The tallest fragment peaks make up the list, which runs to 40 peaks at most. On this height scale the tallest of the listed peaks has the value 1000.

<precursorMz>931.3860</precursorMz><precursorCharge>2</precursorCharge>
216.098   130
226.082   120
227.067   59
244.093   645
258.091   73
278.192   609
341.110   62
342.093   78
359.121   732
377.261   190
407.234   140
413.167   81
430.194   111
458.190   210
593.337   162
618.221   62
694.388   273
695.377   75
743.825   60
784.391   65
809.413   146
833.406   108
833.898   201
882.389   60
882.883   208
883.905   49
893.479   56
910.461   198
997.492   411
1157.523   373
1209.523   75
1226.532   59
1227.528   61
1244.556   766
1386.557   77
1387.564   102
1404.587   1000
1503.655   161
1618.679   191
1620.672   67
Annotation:
278.192: y2 +PR(+6)
377.261: y3 +V
593.337: y5 +SE
694.388: y6 +T
809.413: y7 +D
910.461: y8 +T
997.492: y9 +S
1157.523: y10 +C(cam)
1244.556: y11 +S
1404.587: y12 +C(cam)
1503.655: y13 +V
1618.679: y14 +D
244.093: b2 +NE
359.121: b3 +D
458.190: b4 +V
618.221: b5 +C(cam)
1227.528: y11-17
1387.564: y12-17
743.825: y13-17(2+)
226.082: b2-18
227.067: b2-17
341.110: b3-18
342.093: b3-17
216.098: a2
430.194: a4
Matches:
1) NEDVC(cam)SC(cam)STDTSEVPR(+6): secure
Share of listed intensity explained: 83%; Cleavages seen: 12 of 15; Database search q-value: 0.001; Measured neutral mass: 1860.757 Da

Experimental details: The material is from Homo sapiens. Conditions of this sample: strain: Jurkat (CD22BBz CAR clone) co-incubated with NALM6; material: cells; time: 15 min co-incubation; extract: phosphopeptides (TiO2 and Fe-NTA enrichment); fraction: high pH fraction 6. Proteolytic enzyme: trypsin. Data were collected with HCD fragmentation on Q Exactive HF-X.